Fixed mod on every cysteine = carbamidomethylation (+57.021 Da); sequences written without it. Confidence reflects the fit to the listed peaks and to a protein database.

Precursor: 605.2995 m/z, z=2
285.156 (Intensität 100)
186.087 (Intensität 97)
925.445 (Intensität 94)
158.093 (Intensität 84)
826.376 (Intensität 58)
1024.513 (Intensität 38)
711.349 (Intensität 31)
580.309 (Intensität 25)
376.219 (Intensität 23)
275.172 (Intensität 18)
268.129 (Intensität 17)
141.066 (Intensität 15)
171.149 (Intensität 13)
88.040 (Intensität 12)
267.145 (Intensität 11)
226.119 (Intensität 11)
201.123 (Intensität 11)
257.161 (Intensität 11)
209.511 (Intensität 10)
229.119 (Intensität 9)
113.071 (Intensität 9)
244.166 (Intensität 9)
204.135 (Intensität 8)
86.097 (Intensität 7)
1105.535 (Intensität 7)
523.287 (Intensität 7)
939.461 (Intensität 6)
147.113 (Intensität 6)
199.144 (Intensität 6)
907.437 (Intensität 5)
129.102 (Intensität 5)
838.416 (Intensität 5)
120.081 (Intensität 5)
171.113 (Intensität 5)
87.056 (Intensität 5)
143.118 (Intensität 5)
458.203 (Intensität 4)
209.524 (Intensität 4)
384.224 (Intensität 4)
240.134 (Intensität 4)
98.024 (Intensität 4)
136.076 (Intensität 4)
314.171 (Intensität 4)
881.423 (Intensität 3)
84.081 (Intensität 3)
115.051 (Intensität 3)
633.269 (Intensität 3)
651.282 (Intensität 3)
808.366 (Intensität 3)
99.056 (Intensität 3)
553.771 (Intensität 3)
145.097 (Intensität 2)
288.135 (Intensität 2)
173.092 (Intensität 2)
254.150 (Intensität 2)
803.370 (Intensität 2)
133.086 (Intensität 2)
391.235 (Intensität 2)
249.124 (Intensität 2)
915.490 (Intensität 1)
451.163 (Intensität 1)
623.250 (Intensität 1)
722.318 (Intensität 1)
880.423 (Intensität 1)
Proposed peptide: NAVVDMGFTAGK
Estimated confidence: secure, 99%
Mods: none
Calculated monoisotopic mass: 1208.5860 Da
Explained intensity: 83%
Backbone bonds with an ion: 10 of 11
Protein match: Orange carotenoid-binding protein (slr1963, P74102)
Residues: 156-167
Protein's organism: Synechocystis sp.
Order not fixed by the main ion series: N1-A2
Assigned peaks: 84.08: K-NH3 immonium, 87.06: a_1+, 88.04: D immonium, 120.08: F immonium, 129.10: y_1-H2O+, 143.12: int AV-CO, 145.10: int TA-CO, 147.11: y_1+, 158.09: a_2+, 171.11: int AV, 171.15: int VV-CO, 173.09: int TA, 186.09: b_2+, 199.14: int VV, 204.14: y_2+, 249.12: int FT, 257.16: a_3+, 267.15: b_3-H2O+, 268.13: b_3-NH3+, 275.17: y_3+, 285.16: b_3+, 314.17: int VVD, 376.22: y_4+, 384.22: b_4+, 451.16: int DMGF, 523.29: y_5+, 580.31: y_6+, 711.35: y_7+, 808.37: y_8-H2O+, 826.38: y_8+, 907.44: y_9-H2O+, 925.45: y_9+, 1024.51: y_10+

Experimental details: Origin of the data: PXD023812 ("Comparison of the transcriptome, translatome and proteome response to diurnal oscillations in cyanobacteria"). Biological source: Synechocystis sp. PCC 6803 substr. GT-I. Recorded for this sample: strain: PCC 6803 substrain GT-I; material: cells; medium: BG-11; setting: turbidostat photobioreactor, artificial day-night light regime, 7% CO2. The proteins underwent trypsin digestion. Mass spectrometer: Q Exactive HF. Fragmentation method: HCD.